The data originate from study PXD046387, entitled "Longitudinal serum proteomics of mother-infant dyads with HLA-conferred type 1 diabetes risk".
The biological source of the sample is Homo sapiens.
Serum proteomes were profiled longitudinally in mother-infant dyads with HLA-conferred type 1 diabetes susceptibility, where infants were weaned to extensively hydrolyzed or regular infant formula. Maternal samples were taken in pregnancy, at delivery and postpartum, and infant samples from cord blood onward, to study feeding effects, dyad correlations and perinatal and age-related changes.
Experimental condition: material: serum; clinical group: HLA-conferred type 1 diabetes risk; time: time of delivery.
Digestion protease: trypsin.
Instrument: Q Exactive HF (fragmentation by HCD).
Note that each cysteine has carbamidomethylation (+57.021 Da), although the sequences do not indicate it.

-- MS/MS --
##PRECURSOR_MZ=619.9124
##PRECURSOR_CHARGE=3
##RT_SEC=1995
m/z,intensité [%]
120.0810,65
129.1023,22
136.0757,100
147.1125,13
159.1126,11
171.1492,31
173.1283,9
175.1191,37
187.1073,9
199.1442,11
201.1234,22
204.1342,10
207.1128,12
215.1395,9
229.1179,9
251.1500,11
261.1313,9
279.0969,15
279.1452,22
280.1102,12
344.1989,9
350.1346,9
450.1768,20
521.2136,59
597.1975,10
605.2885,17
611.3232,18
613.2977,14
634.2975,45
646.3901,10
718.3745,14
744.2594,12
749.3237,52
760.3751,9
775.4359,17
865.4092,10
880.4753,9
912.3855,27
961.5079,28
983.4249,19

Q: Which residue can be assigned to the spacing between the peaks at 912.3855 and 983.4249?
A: Spacing 71.0394 -> alanine (A), residue mass 71.0371.

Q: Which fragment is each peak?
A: {"Imm-F": 120.08, "Imm-Y": 136.08, "y1": 175.12, "int. DI-CO": 201.12, "int. DI": 229.12, "int. YD": 279.10, "a2": 280.11, "int. SDF": 350.13, "y3": 450.18, "y4": 521.21, "b5": 597.20, "y5": 634.30, "b6": 744.26, "y6": 749.32, "y7": 912.39, "y8": 983.42}

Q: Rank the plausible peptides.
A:
- CFSSDFMAYDIACDR | almost certain, 99%